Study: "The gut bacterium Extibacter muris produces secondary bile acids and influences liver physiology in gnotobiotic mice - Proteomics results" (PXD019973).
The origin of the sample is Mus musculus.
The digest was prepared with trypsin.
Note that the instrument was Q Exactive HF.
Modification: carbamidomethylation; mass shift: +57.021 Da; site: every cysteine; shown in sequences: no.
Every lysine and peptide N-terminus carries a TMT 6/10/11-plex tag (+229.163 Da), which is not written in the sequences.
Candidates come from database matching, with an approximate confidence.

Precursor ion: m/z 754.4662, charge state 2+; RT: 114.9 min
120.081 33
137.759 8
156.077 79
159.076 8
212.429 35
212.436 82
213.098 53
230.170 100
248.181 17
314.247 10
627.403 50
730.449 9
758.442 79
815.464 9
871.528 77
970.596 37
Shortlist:
1. LLGNMIVIVLGH | 99%
Modified residues: only the fixed ones
Elemental formula: C67[13C]4H123N16[15N]O16S
Theoretical neutral mass: 1506.9159 Da
Mass error: +1.3 ppm
Bond coverage: 6 of 11
Observed mass: 1506.918 Da
Residues whose order the peaks leave open: L1-N4, I8-L10
Ion assignments: intact tag (230.170) | y1 (156.077) | b5 (758.442) | b6 (871.528) | y2 (213.098) | b4 (627.403) | b7 (970.596) | a5 (730.449)